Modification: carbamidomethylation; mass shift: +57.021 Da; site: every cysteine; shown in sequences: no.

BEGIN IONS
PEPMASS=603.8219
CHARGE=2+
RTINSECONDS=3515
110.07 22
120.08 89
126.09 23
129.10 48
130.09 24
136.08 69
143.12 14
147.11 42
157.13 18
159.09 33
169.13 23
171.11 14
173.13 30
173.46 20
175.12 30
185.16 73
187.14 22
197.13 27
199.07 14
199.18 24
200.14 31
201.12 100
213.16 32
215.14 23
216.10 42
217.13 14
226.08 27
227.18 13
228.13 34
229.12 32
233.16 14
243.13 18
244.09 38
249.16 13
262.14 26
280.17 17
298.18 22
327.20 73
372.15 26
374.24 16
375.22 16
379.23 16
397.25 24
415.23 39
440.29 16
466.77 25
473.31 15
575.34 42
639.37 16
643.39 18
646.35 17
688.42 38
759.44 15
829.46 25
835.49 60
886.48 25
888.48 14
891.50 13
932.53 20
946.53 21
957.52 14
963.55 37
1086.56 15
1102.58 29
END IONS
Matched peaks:
120.08: immonium F
129.10: y_1-H2O
130.09: y_1-NH3
147.11: y_1
216.10: a_2
226.08: b_2-H2O
244.09: b_2
262.14: y_2
372.15: b_3
375.22: y_3
575.34: y_5
688.42: y_6
835.49: y_7
946.53: y_8-NH3
963.55: y_8
Sequence: NEQFLSLLDK
Confidence in the match: very strong
Modifications: none
Theoretical neutral mass: 1205.6292 Da
Intensity explained: 31%
Bond coverage: 7 of 9
Residues whose order the peaks leave open: N1-E2, S6-L7

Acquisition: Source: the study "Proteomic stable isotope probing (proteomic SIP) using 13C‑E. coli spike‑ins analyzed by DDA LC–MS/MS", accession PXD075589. Conditions of this sample: organism: mouse gut microbiome with Escherichia coli spike-in; material: feces peptides spiked with E. coli peptides; treatment: 13C-labeled E. coli peptide spike-in; dose: 2 atom% 13C. Digestion of the proteins employed trypsin. Instrument: Orbitrap Fusion (fragmentation by HCD).